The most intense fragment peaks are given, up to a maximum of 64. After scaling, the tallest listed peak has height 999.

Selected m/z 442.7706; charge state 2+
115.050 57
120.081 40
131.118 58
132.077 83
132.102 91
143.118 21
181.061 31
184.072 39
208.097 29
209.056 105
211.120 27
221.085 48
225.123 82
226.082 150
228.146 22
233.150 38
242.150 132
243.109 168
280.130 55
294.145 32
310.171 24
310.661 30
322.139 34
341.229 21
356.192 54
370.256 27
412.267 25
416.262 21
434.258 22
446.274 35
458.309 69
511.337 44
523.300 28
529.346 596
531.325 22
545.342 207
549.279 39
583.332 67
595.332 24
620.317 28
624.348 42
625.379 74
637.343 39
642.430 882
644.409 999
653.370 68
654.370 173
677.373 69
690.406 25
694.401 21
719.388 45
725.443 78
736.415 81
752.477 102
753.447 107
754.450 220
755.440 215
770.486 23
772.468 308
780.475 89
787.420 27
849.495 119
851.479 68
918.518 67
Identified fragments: [(132.102, "y1"), (226.082, "b2-NH3"), (243.109, "b2"), (341.229, "int. LAR"), (356.192, "b3"), (412.267, "int. LARA"), (434.258, "parent-NH3^2+"), (458.309, "y4"), (529.346, "y5"), (583.332, "b5"), (637.343, "b6-NH3"), (642.430, "y6"), (654.370, "b6"), (736.415, "b7-NH3"), (770.486, "y7")]
First choice: NQLARAVL (98%)
Modified residues: none | Chemical formula: C38H69N13O11 | Intensity explained: 37% | Protein's organism: Homo sapiens | Stretches of unproven order: none

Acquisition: The sample originates from Homo sapiens. Sample details: material: primary tumor tissue (colon); clinical group: colorectal adenocarcinoma; extract: HLA class I peptides (W6/32 immunoprecipitation). Keep in mind that nobody digested this sample with a protease before measuring it. The data come from Orbitrap Ascend.